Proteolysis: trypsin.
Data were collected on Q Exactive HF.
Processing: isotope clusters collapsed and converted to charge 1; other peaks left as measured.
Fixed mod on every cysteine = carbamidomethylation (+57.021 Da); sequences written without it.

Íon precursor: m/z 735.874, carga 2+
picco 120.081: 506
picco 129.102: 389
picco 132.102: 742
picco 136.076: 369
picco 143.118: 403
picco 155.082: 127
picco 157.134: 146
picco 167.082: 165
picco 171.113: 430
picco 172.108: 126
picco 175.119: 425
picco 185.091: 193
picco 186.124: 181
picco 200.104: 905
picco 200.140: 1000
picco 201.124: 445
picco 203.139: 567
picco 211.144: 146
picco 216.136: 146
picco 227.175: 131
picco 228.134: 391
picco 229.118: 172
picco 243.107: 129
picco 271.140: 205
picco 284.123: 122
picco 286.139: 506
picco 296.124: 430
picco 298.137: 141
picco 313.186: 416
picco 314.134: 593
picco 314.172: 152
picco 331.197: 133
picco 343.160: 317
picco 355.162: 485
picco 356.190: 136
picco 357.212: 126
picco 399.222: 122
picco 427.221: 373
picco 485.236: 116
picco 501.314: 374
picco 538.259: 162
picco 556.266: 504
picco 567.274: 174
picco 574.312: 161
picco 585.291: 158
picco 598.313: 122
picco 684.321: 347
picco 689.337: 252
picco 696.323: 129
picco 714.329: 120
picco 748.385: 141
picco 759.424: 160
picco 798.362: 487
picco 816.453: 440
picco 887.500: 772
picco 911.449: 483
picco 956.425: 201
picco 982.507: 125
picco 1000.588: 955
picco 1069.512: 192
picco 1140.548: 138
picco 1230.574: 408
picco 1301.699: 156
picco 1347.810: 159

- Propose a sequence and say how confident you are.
  ASPSELEQNIAQAL
Match probability: 99%

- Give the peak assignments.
  132.10 (y1), 203.14 (y2), 331.20 (y3), 343.16 (b4), 585.29 (b6), 714.33 (b7), 956.43 (b9), 1069.51 (b10), 1140.55 (b11), 313.19 (y3-H2O), 314.17 (y3-NH3), 982.51 (y9-NH3), 567.27 (b6-H2O), 696.32 (b7-H2O), 228.13 (a3)

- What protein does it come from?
  40S ribosomal protein S7 (BJF96_g3315, A0A2J8D313), residues 15 to 28.

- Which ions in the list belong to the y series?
  y1, y2 and y3.